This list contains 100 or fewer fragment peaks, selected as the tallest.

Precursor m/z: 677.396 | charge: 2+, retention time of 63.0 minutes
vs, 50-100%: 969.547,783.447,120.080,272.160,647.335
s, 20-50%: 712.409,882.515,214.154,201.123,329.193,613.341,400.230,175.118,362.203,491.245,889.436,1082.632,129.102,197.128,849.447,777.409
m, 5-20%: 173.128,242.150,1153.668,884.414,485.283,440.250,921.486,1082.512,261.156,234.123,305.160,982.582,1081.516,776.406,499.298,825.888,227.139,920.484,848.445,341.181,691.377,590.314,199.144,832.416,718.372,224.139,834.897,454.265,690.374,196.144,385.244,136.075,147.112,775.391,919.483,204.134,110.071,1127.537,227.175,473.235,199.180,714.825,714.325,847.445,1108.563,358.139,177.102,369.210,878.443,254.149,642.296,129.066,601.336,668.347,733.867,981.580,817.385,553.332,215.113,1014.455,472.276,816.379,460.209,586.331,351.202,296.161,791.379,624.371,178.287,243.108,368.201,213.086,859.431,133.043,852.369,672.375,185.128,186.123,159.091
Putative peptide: SLALSVAVNVAPGR 99%
PTMs: none; Calculated mass: 1352.7776 Da; Protein: Stalled ribosome sensor GCN1 (GCN1, Q92616); Protein positions: 2486-2499; Protein's organism: Homo sapiens
Peak labels: 173.128 = a2, 175.118 = y1, 185.128 = int LA, 201.123 = b2, 215.113 = y2-NH3, 254.149 = b3-H2O, 272.160 = b3, 329.193 = y3, 385.244 = b4, 400.230 = y4, 454.265 = b5-H2O, 472.276 = b5, 499.298 = y5, 553.332 = b6-H2O, 613.341 = y6, 624.371 = b7-H2O, 712.409 = y7, 783.447 = y8, 882.515 = y9, 969.547 = y10, 1082.632 = y11, 1153.668 = y12

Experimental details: The sample analysed here came from Homo sapiens. Experimental condition: strain: U2OS; material: cells; genotype: overexpression of TMEM55B-GFP; extract: GFP immunoprecipitation, gel bands. The proteins underwent trypsin digestion. The spectra come from Orbitrap Fusion Lumos, and fragmentation was by HCD.